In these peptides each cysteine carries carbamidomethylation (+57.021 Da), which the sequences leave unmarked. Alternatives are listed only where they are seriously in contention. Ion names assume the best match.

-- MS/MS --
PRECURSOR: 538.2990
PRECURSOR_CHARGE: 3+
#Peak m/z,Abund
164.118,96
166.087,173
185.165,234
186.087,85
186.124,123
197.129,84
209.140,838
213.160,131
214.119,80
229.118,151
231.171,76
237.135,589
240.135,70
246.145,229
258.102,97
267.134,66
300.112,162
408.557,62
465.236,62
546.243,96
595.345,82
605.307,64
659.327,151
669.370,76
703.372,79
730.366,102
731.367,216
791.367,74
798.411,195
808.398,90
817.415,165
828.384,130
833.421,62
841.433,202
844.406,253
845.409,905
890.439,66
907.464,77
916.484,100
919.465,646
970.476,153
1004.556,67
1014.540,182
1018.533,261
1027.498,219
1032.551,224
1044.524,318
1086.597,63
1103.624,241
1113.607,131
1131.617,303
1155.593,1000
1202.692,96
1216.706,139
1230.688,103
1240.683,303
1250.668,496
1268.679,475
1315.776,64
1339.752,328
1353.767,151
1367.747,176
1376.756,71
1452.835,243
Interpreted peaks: y2 = 246.145, y12 = 1376.756, b2 = 237.135, b7 = 841.433, b8 = 970.476, b9 = 1027.498, b10 = 1155.593, b11 = 1268.679, b12 = 1367.747, y2-NH3 = 229.118, b11-H2O = 1250.668, a2 = 209.140, a11 = 1240.683, a12 = 1339.752
Matches:
#1 HVSVRFDEGKIVLN (secure)
Formula: C72H117N21O21; Error: +1.2 ppm; Share of listed intensity explained: 40%; Bonds covered: 7 of 13; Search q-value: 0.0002; Protein: 32 kDa beta-galactoside-binding lectin (lec-1, P36573); Position in protein: 59-72; Species: Caenorhabditis elegans; Specificity: one end was not made by the enzyme; Order not shown by the fragments: H1-V2, S3-D7, L13-N14

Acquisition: Sample organism: Caenorhabditis elegans. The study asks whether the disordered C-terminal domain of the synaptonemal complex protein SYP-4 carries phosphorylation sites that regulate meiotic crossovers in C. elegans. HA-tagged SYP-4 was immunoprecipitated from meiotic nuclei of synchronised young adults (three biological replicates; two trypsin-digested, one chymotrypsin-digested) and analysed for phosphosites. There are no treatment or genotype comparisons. Sample details: strain: syp-4::ha(ie29); gfp::cosa-1(meIs8); genotype: HA-tagged SYP-4, GFP-tagged COSA-1; material: meiotic nuclei from germline; time: young adult (48 hours after L1); medium: peptone-enriched nematode growth medium with E. coli OP50; treatment: bait: anti-HA antibody (SYP-4::HA); extract: anti-HA immunoprecipitation, in-gel digestion. For digestion, chymotrypsin was used.